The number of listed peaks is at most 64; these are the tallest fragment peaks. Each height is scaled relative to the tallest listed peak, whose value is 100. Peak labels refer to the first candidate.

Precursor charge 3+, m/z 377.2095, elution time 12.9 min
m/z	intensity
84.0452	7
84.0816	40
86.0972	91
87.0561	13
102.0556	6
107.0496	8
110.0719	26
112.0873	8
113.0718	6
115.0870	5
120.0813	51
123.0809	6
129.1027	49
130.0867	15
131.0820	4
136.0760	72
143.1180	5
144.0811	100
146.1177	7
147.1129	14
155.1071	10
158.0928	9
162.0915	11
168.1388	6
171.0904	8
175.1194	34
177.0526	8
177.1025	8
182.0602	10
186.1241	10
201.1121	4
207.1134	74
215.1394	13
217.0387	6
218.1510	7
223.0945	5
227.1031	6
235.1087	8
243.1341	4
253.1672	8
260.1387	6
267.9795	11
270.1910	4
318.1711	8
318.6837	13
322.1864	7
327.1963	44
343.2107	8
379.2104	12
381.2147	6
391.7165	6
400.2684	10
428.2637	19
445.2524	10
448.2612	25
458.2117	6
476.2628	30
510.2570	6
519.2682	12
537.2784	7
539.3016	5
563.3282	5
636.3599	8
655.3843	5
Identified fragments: 86.0972 -> immonium L/I | 207.1134 -> a2 | 120.0813 -> immonium F | 327.1963 -> y6²⁺ | 175.1194 -> y1 | 448.2612 -> y8²⁺ | 318.6837 -> y6-NH3²⁺ | 158.0928 -> y1-NH3 | 235.1087 -> b2 | 112.0873 -> immonium R-NH3 | 343.2107 -> y3 | 636.3599 -> y6-NH3 | 84.0452 -> immonium E-H2O | 391.7165 -> y7²⁺ | 102.0556 -> immonium E | 539.3016 -> y5-NH3
Matches:
1. SFLEPGRPAR, very strong
Mods: none
Calculated mass: 1128.6040 Da
Mass error: +2.4 ppm
Share of listed intensity explained: 38%
Bond coverage: 5 of 9
From protein: Tetraacyldisaccharide 4'-kinase (lpxK, A0A0K2GG44)
Location: 2-11
Species: Nitrospira moscoviensis
Precursor neutral mass: 1128.607 Da
Order not shown by the fragments: S1-F2, P5-R7, P8-A9

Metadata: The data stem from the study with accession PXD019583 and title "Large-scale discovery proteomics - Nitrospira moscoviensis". This one is from Nitrospira moscoviensis. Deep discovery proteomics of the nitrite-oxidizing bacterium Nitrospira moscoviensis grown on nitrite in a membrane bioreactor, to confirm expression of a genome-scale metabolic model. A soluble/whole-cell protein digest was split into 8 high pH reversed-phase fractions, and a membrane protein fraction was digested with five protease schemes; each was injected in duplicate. The proteins were cleaved with trypsin. The instrument was Q Exactive.